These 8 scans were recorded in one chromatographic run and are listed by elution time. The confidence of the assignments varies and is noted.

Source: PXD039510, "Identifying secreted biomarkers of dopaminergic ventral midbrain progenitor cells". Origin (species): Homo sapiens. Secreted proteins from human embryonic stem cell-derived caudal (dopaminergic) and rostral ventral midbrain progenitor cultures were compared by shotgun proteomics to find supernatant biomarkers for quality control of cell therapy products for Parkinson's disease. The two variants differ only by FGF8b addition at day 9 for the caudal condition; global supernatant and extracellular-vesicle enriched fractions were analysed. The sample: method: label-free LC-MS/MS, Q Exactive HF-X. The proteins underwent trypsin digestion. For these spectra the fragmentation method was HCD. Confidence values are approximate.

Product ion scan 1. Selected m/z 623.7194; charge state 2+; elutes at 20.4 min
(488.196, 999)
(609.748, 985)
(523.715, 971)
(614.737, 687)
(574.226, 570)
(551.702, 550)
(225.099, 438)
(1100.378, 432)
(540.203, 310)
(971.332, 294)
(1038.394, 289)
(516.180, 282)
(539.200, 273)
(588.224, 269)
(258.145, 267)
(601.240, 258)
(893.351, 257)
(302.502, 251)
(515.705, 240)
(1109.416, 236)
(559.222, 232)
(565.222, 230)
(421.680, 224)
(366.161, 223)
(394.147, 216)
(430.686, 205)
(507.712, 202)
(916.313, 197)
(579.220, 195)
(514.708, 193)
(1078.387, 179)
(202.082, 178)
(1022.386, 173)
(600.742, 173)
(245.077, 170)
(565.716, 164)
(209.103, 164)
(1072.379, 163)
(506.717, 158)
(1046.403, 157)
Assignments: no assignments
Top candidate: unassigned

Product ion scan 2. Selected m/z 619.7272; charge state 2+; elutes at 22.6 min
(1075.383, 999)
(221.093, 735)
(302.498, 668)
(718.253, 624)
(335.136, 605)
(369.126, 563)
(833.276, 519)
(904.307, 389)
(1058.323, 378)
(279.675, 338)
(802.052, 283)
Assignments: 369.126 y2; 718.253 y5; 833.276 y6; 904.307 y7; 1075.383 y9; 221.093 b2; 335.136 b3
Top candidate: YGNADGEYC[+119.0041]K
P(correct): 90%
Modified residues: cysteinylation on C9; Elemental formula: C50H71N13O20S2; Calculated monoisotopic mass: 1237.4380 Da; Taxon: Homo sapiens; Residues whose order the peaks leave open: G6-Y8, C9-K10

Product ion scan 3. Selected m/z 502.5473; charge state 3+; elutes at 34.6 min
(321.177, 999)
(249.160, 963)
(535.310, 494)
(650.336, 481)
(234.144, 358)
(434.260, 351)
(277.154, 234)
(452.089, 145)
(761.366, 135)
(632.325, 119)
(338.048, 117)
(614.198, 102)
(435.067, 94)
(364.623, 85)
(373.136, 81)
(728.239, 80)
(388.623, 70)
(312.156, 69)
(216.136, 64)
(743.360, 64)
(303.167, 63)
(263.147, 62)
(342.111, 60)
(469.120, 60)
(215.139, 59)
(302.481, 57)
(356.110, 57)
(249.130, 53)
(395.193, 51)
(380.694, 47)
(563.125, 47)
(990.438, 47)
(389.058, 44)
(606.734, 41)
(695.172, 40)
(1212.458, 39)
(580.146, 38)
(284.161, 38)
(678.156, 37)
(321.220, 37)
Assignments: 234.144 y2; 321.177 y3; 434.260 y4; 535.310 y5; 650.336 y6; 277.154 b2; 614.198 b4; 728.239 b5; 216.136 y2-H2O; 303.167 y3-H2O; 632.325 y6-H2O; 761.366 y7-NH3; 380.694 y7-H2O^2+; 990.438 y9-NH3; 1212.458 y10-NH3; 606.734 y10-NH3^2+; 249.160 a2; 215.139 TI internal; 338.048 C[+119.0041]D internal; 452.089 C[+119.0041]DN internal; 580.146 C[+119.0041]DNQ internal
Top candidate: YIC[+119.0041]DNQDTISSK
P(correct): 90%
Modified residues: cysteinylation on C3; Elemental formula: C60H96N16O25S2; Calculated monoisotopic mass: 1504.6174 Da; Taxon: Bos taurus; Residues whose order the peaks leave open: Y1-I2, C3-D4, S11-K12

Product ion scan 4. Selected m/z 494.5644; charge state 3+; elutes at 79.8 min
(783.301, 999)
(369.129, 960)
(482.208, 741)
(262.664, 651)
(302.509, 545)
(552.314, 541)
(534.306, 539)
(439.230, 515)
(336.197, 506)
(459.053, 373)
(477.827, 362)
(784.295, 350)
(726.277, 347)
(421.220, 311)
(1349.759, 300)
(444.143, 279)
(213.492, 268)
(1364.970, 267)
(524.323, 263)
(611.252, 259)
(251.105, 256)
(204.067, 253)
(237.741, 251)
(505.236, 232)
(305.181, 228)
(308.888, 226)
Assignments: 369.129 y2; 482.208 y3; 611.252 y4; 726.277 y5; 783.301 y6; 439.230 b4; 552.314 b5; 421.220 b4-H2O; 534.306 b5-H2O
Top candidate: SLHTLFGDELC[+119.0041]K
P(correct): 90%
Modified residues: cysteinylation on C11; Elemental formula: C63H100N16O21S2; Calculated monoisotopic mass: 1480.6690 Da; Taxon: Bos taurus; Residues whose order the peaks leave open: S1-T4, C11-K12

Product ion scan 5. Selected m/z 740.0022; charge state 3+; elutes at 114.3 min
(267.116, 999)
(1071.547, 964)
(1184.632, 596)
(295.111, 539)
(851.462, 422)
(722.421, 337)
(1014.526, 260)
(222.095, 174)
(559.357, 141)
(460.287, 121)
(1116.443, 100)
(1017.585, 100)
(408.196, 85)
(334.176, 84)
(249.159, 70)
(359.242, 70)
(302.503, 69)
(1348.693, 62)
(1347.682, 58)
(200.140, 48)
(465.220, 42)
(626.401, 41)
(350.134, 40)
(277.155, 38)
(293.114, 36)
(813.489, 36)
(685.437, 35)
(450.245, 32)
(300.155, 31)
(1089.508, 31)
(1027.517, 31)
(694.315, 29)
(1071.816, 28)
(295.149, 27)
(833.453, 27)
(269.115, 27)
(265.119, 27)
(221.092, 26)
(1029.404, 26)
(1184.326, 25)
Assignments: 450.245 y4; 694.315 y6; 1029.404 y8; 1116.443 y9; 200.140 a2
Top candidate: NLQLDYNQISC[+119.0041]IEDGAFR
P(correct): 40%
Other candidates: anything else, 60%

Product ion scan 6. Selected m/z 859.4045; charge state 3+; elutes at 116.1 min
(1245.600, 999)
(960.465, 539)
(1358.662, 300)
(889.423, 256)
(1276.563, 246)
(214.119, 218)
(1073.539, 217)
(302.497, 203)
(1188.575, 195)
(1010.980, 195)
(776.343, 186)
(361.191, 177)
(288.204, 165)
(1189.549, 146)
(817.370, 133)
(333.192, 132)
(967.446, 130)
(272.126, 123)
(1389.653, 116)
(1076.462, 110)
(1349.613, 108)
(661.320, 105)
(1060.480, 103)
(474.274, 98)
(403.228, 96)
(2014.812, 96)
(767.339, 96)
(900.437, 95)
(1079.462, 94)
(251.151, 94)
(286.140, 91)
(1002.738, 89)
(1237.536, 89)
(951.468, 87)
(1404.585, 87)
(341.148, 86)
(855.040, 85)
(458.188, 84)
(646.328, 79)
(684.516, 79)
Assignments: 817.370 y6; 1076.462 y9; 1189.549 y10; 1276.563 y11; 1389.653 y12; 272.126 b3; 458.188 b5
Top candidate: DGVADVSIEDSVISLSGDHC[+119.0041]IIGR
P(correct): 35%
Other candidates: anything else, 65%

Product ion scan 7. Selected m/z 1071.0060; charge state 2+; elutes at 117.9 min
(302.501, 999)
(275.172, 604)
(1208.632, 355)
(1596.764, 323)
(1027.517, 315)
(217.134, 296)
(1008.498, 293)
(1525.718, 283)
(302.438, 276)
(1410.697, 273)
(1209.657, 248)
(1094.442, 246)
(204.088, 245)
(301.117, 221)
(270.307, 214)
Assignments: 275.172 y3; 1008.498 y10; 1208.632 y12; 1410.697 y14; 1525.718 y15; 1596.764 y16; 217.134 a2
Top candidate: IMNGEADAMSLD[-18.0106]GGFVYIAGK
P(correct): 35%
Other candidates: anything else, 65%

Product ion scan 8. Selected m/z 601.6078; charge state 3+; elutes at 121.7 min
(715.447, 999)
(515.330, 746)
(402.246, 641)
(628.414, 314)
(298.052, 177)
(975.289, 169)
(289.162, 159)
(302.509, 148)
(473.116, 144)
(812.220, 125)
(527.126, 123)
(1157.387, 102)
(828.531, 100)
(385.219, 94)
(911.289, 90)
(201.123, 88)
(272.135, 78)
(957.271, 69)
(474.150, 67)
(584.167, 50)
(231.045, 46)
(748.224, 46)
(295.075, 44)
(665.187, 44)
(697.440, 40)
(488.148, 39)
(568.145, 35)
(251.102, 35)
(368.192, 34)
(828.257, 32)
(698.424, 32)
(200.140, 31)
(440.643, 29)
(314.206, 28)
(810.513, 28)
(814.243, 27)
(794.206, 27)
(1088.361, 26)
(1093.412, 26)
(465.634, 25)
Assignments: 289.162 y2; 402.246 y3; 515.330 y4; 628.414 y5; 715.447 y6; 828.531 y7; 812.220 b6; 975.289 b7; 272.135 y2-NH3; 385.219 y3-NH3; 697.440 y6-H2O; 698.424 y6-NH3; 810.513 y7-H2O; 748.224 b6-CH4SO; 911.289 b7-CH4SO; 957.271 b7-H2O; 1157.387 b9-H2O; 201.123 LS internal; 314.206 LSL internal; 665.187 PC[+119.0041]TED internal; 828.257 PC[+119.0041]TEDY internal
Top candidate: M[+15.9949]PC[+119.0041]TEDYLSLILNR
P(correct): 60%
Other candidates: MP[+15.9949]C[+119.0041]TEDYLSLILNR, 25%; anything else, 15%
The peaks do not settle the modification site.
Taxon: Bos taurus